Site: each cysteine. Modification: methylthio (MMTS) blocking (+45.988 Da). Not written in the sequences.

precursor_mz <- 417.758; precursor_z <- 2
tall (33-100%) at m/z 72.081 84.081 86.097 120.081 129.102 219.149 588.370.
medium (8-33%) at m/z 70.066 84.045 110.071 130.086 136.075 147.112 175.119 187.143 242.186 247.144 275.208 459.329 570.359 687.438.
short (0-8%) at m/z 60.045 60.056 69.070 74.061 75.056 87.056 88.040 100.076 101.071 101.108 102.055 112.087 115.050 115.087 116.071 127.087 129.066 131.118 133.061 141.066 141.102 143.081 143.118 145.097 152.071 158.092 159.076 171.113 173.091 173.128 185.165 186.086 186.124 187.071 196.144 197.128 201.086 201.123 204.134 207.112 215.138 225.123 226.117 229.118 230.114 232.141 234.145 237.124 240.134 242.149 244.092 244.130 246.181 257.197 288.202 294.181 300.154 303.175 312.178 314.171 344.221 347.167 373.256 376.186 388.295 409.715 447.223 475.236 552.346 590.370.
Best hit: FVEALKK
Probability correct: 99%
Elemental formula: C40H67N9O10; Calculated monoisotopic mass: 833.5011 Da; Backbone bonds with an ion: 6 of 6; Source protein: Phosphomannomutase (SEC53, P07283); Protein's organism: Saccharomyces cerevisiae; Neutral mass: 833.501 Da
Ion assignments: imm(V) (72.081), imm(E-H2O) (84.045), imm(K-NH3) (84.081), imm(L/I) (86.097), imm(K) (101.108), imm(E) (102.055), imm(F) (120.081), y1-H2O (129.102), y1-NH3 (130.086), y1 (147.112), int EA-CO (173.091), int EA (201.086), int VE-CO (201.123), a2 (219.149), int VE (229.118), int LK (242.186), b2 (247.144), y2-H2O (257.197), y2 (275.208), int VEA (300.154), int EAL (314.171), y6(2+) (344.221), b3 (376.186), y3 (388.295), b4 (447.223), y4 (459.329), y5-H2O (570.359), y5 (588.370), y6 (687.438)

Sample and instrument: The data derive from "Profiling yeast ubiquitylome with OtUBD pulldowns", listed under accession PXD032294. Origin (species): Saccharomyces cerevisiae. Recorded for this sample: material: whole cell lysate, affinity pulldown eluate; medium: YPD; time: mid-exponential phase. Proteins were digested with trypsin. Tandem mass spectra were obtained on Q Exactive.